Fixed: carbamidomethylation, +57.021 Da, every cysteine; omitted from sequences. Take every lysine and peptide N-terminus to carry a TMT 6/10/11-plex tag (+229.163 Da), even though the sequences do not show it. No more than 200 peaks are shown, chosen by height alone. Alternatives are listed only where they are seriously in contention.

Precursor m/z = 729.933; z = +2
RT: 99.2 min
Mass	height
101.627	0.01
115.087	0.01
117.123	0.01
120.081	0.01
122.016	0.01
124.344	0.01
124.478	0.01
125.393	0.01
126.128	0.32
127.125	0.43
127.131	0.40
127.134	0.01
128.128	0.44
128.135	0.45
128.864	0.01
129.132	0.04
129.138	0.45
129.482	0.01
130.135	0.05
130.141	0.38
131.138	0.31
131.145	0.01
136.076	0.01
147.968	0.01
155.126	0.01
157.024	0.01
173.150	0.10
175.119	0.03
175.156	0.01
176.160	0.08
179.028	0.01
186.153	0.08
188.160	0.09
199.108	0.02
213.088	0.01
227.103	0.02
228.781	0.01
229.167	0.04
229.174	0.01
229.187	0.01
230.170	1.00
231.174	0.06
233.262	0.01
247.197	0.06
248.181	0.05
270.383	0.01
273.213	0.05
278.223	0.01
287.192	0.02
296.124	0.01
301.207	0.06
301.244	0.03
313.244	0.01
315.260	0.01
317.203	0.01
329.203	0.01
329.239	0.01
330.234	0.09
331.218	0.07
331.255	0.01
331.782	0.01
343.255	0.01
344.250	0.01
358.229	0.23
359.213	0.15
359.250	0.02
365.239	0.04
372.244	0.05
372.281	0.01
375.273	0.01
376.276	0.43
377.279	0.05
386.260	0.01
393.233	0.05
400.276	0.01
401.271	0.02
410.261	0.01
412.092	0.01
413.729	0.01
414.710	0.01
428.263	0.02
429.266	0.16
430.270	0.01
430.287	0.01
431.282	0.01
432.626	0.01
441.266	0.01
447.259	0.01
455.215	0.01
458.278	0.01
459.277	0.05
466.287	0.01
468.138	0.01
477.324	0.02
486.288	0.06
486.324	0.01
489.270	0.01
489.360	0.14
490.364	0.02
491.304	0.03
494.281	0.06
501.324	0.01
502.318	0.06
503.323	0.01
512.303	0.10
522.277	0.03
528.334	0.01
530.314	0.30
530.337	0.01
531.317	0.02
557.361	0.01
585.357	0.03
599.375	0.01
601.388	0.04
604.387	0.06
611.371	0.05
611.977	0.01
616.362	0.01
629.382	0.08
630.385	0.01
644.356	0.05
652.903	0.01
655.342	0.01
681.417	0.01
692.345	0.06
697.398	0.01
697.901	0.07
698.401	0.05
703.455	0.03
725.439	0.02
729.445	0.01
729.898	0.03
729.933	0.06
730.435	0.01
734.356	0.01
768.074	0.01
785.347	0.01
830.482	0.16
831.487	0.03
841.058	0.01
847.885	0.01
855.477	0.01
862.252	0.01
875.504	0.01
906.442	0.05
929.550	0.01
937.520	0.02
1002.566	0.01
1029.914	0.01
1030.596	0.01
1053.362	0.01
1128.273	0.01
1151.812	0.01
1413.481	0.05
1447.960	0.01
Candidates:
#1 QATVPELDK (confident, 99%)
PTMs: only the fixed ones
Molecular formula: C59[13C]8H113N13[15N]2O20
Calculated mass: 1457.8495 Da
Matched intensity: 71%
Backbone bonds with an ion: 7 of 8
Precursor neutral mass: 1457.851 Da
Order taken from the database: P5-E6
Assignments:
m/z 376.28: y1
m/z 491.30: y2
m/z 604.39: y3
m/z 830.48: y5
m/z 929.55: y6
m/z 1030.60: y7
m/z 358.23: b1
m/z 429.27: b2
m/z 530.31: b3
m/z 629.38: b4
m/z 855.48: b6
m/z 359.25: y1-NH3
m/z 512.30: b3-H2O
m/z 611.37: b4-H2O
m/z 330.23: a1
m/z 401.27: a2
m/z 502.32: a3
m/z 601.39: a4
m/z 729.93: prec++
m/z 455.22: internal PELD
m/z 230.17: intact tag
m/z 126.13: reporter ion
m/z 127.13: reporter ion
m/z 127.13: reporter ion
m/z 127.13: reporter ion
m/z 128.13: reporter ion
m/z 128.14: reporter ion
m/z 129.13: reporter ion
m/z 129.14: reporter ion
m/z 130.14: reporter ion
m/z 130.14: reporter ion
m/z 131.14: reporter ion
m/z 131.15: reporter ion
m/z 231.17: intact tag isotope
m/z 377.28: y1 isotope
m/z 430.27: b2 isotope
m/z 503.32: a3 isotope
m/z 531.32: b3 isotope
m/z 630.39: b4 isotope
m/z 730.44: prec++ isotope
m/z 831.49: y5 isotope

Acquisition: Source organism: Emiliania huxleyi. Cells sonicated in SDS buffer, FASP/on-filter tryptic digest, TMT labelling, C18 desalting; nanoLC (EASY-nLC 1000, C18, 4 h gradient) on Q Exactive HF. The digest was prepared with trypsin. The peptide ions were fragmented by HCD; the mass spectrometer was Q Exactive HF.